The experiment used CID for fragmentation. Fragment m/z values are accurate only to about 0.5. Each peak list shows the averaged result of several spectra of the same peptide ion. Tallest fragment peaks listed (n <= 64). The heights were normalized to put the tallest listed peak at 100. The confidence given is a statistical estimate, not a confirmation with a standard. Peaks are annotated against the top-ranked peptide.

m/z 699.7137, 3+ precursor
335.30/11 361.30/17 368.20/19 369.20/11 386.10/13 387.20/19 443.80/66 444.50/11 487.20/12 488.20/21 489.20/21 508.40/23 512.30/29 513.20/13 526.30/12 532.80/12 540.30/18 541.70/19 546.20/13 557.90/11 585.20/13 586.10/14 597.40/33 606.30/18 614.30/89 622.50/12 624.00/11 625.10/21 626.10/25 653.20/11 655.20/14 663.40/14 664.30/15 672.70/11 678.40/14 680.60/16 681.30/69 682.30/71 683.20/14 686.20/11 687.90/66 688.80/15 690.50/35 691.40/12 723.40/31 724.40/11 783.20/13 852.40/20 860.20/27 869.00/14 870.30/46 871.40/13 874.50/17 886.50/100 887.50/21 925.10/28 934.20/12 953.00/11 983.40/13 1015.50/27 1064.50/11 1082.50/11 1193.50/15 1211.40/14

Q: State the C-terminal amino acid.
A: Arginine, R.

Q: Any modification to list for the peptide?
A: None to report.

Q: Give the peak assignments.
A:
ion	m/z
y3	361.30
y8 2+	443.80
y9 2+	508.40
b9-H2O 2+	532.80
y10 2+	557.90
b10-H2O 2+	597.40
b10 2+	606.30
y11 2+	614.30
y12 2+	687.90
y6	690.50
y6 13C	691.40
b6	723.40
b6 13C	724.40
b7-H2O	852.40
b15 2+	869.00
b7	870.30
b7 13C	871.40
y15 2+	874.50
y8	886.50
y8 13C	887.50
y16 2+	925.10
b17-H2O 2+	953.00
y9	1015.50
b9	1082.50

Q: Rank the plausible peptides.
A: TFTPLYFLVEPVDTLSVR
How sure: 0.99

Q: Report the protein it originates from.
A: Neogenin (Neo1, P97603), residues 18 to 35.

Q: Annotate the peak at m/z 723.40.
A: At m/z 723.40: b6, corresponding to the first 6 residues (TFTPLY), charge 1+.